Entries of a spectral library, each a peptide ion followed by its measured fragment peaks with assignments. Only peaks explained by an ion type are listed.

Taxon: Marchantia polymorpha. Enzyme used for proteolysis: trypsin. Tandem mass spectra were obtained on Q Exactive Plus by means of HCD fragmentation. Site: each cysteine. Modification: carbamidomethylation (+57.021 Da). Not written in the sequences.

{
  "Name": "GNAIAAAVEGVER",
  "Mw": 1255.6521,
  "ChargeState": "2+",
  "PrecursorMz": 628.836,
  "masses": [102.06, 157.13, 172.07, 175.12, 185.13, 215.11, 243.11, 256.16, 328.20, 339.16, 356.19, 410.20, 460.25, 552.28, 589.29, 688.36, 759.40, 830.44, 901.47, 1014.56],
  "heights": [4, 7, 36, 13, 5, 4, 73, 5, 7, 4, 6, 4, 18, 4, 14, 23, 32, 48, 100, 15],
  "annotation": ["imm. E", "internal-AI-CO", "b2", "y1", "internal-AI", "a3", "b3", "internal-AIA", "a4", "b4-NH3", "b4", "b5-NH3", "y4", "b7-NH3", "y5", "y6", "y7", "y8", "y9", "y10"]
}
Posterior probability: 99%

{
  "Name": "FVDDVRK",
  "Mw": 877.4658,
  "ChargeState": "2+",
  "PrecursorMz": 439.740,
  "masses": [120.08, 129.10, 130.09, 147.11, 219.15, 247.14, 286.19, 303.21, 316.67, 362.17, 366.21, 402.28, 486.23, 517.31, 614.32, 615.31, 632.33, 731.40],
  "heights": [100, 4, 3, 8, 79, 11, 1, 2, 3, 1, 9, 42, 3, 11, 4, 2, 71, 18],
  "annotation": ["imm. F", "y1-H2O", "y1-NH3", "y1", "a2", "b2", "y2-NH3", "y2", "y5^2+", "b3", "y6^2+", "y3", "internal-DDVR", "y4", "y5-H2O", "y5-NH3", "y5", "y6"]
}
Posterior probability: 99%

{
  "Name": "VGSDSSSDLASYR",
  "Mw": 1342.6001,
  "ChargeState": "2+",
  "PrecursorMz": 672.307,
  "masses": [129.10, 157.10, 175.07, 175.12, 203.07, 244.13, 338.18, 341.15, 359.16, 425.21, 496.25, 585.26, 609.34, 613.77, 663.30, 724.36, 811.39, 898.42, 985.46, 1100.48, 1187.51, 1244.54],
  "heights": [28, 61, 15, 43, 31, 20, 17, 17, 20, 49, 52, 19, 54, 22, 32, 47, 80, 100, 94, 47, 39, 72],
  "annotation": ["a2", "b2", "internal-SS", "y1", "internal-SD", "b3", "y2", "b4-H2O", "b4", "y3", "y4", "y11-H2O^2+", "y5", "y12-H2O^2+", "precursor-H2O^2+", "y6", "y7", "y8", "y9", "y10", "y11", "y12"]
}
Posterior probability: 99%

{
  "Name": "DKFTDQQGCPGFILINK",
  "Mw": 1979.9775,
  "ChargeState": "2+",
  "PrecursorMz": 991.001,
  "masses": [101.07, 120.08, 129.10, 147.11, 226.12, 228.13, 244.13, 261.16, 363.20, 373.19, 374.24, 391.20, 487.32, 528.32, 600.41, 607.27, 691.30, 747.84, 863.39, 901.55, 981.98, 982.48, 1080.44, 1118.60, 1357.70, 1374.72, 1381.58, 1489.75, 1494.67, 1590.79, 1607.75, 1720.83],
  "heights": [16, 15, 44, 19, 34, 12, 38, 100, 12, 12, 49, 29, 53, 14, 18, 31, 18, 15, 17, 66, 20, 31, 30, 41, 13, 15, 16, 14, 22, 20, 16, 13],
  "annotation": ["imm. Q", "imm. F", "y1-H2O", "y1", "b2-H2O", "internal-IN", "b2", "y2", "a3", "b3-H2O", "y3", "b3", "y4", "internal-PGFIL", "y5", "b5", "b12^2+", "b13^2+", "b7", "y8", "precursor-H2O^2+", "precursor-NH3^2+", "b9", "y10", "y12-NH3", "y12", "b12", "y13", "b13", "y14", "b14", "b15"]
}
Posterior probability: 99%

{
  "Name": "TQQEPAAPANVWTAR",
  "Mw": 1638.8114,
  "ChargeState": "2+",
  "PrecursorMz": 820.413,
  "masses": [101.07, 213.09, 230.11, 240.10, 240.13, 258.11, 341.14, 358.17, 470.19, 487.21, 533.28, 577.31, 696.85, 726.34, 914.48, 985.52, 1056.56, 1153.61, 1282.65, 1410.71],
  "heights": [11, 4, 35, 6, 5, 22, 5, 18, 5, 15, 6, 12, 6, 5, 44, 11, 5, 100, 15, 10],
  "annotation": ["imm. Q", "b2-NH3", "b2", "internal-QE-H2O", "internal-PAA", "internal-QE", "b3-NH3", "b3", "b4-NH3", "b4", "y4", "y11^2+", "y13-H2O^2+", "b7", "y8", "y9", "y10", "y11", "y12", "y13"]
}
Posterior probability: 99%